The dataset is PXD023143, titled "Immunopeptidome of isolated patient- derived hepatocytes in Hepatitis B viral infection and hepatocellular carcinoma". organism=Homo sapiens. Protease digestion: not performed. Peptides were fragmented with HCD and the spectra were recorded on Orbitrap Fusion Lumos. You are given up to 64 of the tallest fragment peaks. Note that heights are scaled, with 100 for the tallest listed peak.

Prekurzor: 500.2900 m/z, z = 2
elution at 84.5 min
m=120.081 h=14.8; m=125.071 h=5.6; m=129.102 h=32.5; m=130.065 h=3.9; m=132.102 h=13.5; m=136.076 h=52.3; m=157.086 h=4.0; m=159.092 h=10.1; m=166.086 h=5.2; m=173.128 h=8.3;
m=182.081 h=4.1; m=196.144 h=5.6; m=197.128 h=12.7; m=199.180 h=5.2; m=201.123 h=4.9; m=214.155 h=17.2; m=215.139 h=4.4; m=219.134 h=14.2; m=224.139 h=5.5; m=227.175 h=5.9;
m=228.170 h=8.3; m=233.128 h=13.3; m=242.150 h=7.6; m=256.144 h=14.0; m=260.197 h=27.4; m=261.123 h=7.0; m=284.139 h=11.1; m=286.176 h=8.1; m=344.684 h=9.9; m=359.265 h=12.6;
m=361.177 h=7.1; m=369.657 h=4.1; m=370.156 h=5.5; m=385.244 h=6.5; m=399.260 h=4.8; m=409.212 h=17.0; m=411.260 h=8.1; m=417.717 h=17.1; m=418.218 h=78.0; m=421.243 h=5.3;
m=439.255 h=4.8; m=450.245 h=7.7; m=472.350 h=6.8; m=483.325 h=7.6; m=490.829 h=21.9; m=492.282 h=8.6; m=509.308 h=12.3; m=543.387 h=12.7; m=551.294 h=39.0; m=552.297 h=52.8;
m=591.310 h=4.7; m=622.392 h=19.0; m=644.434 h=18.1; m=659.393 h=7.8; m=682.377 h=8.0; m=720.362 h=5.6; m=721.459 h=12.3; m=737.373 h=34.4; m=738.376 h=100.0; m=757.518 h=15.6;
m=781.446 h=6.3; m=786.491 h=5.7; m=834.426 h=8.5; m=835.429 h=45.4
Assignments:
132.10	y1 +L
219.13	y2 +S
682.38	b6
781.45	b7 +V
201.12	y2-H2O
385.24	y7-H2O²⁺
Peptide: DPLKDLVSL
Match confidence: low
Alternative assignments: IIGTGLPESI [very low]
Observed mass: 998.565 Da
Likely also present: QLLTAIVKL [z=2] - b2 242.15, y2 260.20, y3 359.27, y4 472.35, y5 543.39, y6 644.43, y7 757.52